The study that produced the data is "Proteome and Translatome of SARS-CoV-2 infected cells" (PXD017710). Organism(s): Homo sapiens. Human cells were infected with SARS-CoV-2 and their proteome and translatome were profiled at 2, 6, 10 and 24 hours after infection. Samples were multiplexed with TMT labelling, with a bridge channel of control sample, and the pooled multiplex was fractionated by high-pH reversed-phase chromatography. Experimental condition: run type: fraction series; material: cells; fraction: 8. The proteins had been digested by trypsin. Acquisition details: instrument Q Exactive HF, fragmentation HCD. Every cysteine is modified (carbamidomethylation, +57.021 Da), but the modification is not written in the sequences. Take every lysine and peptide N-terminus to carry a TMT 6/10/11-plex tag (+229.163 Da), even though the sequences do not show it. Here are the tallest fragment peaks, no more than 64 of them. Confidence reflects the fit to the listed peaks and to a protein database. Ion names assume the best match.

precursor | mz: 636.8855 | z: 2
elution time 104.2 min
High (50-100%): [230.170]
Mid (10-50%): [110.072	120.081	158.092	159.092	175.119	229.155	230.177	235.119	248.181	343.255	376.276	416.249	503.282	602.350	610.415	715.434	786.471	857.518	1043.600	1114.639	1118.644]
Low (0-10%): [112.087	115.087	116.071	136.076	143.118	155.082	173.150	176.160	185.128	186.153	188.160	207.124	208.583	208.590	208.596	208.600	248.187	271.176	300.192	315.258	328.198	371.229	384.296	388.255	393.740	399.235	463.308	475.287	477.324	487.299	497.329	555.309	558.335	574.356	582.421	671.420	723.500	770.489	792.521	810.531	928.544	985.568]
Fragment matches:
* 175.12 = y1+ +R
* 487.30 = y5+
* 558.34 = y6+ +A
* 671.42 = y7+ +L
* 770.49 = y8+ +V
* 416.25 = b1+ +W
* 503.28 = b2+ +S
* 602.35 = b3+ +V
* 715.43 = b4+ +L
* 786.47 = b5+ +A
* 928.54 = b7+ +AA
* 985.57 = b8+ +G
* 158.09 = y1-NH3+
* 271.18 = y2-NH3+
* 328.20 = y3-NH3+
* 399.24 = y4-NH3+
* 388.26 = a1+
* 475.29 = a2+
* 574.36 = a3+
* 300.19 = int. SVL
* 371.23 = int. SVLA
* 112.09 = immonium R-NH3
* 159.09 = immonium W
* 230.17 = cleaved tag
Sequence: WSVLAAAGLR
Probability: 99%
Calculated mass: 1271.7553 Da; Precursor error: +0.9 ppm; Intensity explained: 45%; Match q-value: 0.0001; Organism: Homo sapiens